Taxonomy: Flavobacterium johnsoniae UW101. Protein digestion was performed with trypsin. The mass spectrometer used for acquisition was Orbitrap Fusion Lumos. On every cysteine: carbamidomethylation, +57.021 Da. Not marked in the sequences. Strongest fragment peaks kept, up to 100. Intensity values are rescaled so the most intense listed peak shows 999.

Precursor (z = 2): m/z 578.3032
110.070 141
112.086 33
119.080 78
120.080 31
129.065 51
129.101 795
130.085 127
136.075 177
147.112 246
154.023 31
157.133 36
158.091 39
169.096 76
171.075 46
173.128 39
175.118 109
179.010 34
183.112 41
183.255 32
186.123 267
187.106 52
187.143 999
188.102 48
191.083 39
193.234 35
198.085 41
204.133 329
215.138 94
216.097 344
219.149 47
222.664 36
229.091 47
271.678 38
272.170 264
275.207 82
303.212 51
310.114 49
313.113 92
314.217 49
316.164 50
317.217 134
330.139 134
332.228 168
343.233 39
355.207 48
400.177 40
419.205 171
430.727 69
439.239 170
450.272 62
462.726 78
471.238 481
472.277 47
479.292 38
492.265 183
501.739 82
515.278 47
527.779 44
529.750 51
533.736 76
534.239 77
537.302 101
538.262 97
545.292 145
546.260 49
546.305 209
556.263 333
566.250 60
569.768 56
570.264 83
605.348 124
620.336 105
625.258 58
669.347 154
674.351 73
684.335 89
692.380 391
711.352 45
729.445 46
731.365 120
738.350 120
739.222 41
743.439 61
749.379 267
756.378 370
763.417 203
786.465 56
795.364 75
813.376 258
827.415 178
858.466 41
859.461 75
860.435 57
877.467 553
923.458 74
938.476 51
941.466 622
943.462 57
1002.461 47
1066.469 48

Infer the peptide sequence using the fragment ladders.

The precursor is at m/z 578.3032, its charge is 2+, and its neutral mass is 1154.592 Da.

y-ion series, C-terminus onward, starting at 19.018 (water plus a proton):
y1 147.112: +128.094 = K
y2 204.133: +57.021 = G
y3 317.217: +113.084 = L/I
y5 537.302: +220.085 = possibly G + Y
y6 684.335: +147.033 = M(+15.99)
y7 813.376: +129.041 = E
y8 941.466: +128.090 = K
From the last y ion to the whole peptide (MH+): 214.13 = possibly L/I + T

b-ion ladder, read starting at the N-terminus, from a single proton (1.007):
b2 215.138: +214.131 = possibly L/I + T
b3 343.233: +128.095 = K
b4 472.277: +129.044 = E

Combined: [214.131 Da]KEM[Oxidation][220.085 Da]LGK. These steps give only the mass of each gap. I and L are not distinguished.

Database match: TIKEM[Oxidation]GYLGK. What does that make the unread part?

TI weighs 214.132, for the gap of 214.131.
GY weighs 220.085, for the gap of 220.085.
The peptide's calculated mass is 1154.601 Da.

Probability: 99%
Peak labels: 129.10 y1-H2O, 130.09 y1-NH3, 136.08 imm. Y, 147.11 y1, 186.12 y2-H2O, 187.11 y2-NH3, 187.14 a2, 204.13 y2, 215.14 b2, 317.22 y3, 343.23 b3, 439.24 y8-CH4SO++, 462.73 y8-NH3++, 471.24 y8++, 472.28 b4, 527.78 y9++, 537.30 y5, 546.31 parent-CH4SO++, 620.34 y6-CH4SO, 684.34 y6, 749.38 y7-CH4SO, 795.36 y7-H2O, 813.38 y7, 877.47 y8-CH4SO, 923.46 y8-H2O, 941.47 y8